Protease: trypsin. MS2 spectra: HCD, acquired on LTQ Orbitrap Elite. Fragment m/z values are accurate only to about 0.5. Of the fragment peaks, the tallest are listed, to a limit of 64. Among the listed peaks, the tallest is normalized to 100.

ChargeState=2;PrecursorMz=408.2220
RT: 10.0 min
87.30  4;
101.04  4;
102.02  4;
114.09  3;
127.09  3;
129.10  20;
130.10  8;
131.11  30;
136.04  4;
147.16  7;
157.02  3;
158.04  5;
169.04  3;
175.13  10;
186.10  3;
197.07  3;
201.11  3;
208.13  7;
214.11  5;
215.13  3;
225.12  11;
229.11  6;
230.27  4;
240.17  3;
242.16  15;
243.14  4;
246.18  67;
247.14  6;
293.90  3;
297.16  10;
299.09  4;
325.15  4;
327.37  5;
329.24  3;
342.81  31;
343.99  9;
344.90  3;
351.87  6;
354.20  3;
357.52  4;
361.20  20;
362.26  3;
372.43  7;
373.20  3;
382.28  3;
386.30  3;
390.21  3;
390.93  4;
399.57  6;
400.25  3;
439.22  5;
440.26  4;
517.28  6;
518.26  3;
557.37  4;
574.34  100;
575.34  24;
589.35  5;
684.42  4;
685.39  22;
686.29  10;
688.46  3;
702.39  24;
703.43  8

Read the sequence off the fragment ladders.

For the precursor at m/z 408.2220 in charge state 2+, the neutral mass is 814.429 Da.

y-ion series, C-terminus onward, starting at 19.018 (water plus a proton):
y1 175.13: +156.11 = R
y2 246.18: +71.05 = A
y3 361.20: +115.02 = D
y? 517.28: +156.08 = a gap consistent with R, or G + V
y? 574.34: +57.06 = G
y? 702.39: +128.05 = K/Q
From the end of the y ladder to the whole peptide (MH+): 113.05 = L/I

These singly charged ions give only part of the sequence: L(K/Q)G[gap 156.08]DAR. Any L could be I.

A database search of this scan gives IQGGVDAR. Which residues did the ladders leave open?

156.08 = GV (calculated 156.090)
Calculated mass 814.430 Da; observed 814.429 Da.

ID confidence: 0.99
Assignments: 175.13 [y1] | 214.11 [a2] | 225.12 [b2-NH3] | 229.11 [y2-NH3] | 242.16 [b2] | 246.18 [y2] | 342.81 [y7-H2O^2] | 361.20 [y3] | 362.26 [y3 iso1] | 517.28 [y5] | 574.34 [y6] | 575.34 [y6 iso1] | 684.42 [y7-H2O] | 685.39 [y7-NH3] | 686.29 [y7-NH3 iso1] | 702.39 [y7] | 703.43 [y7 iso1]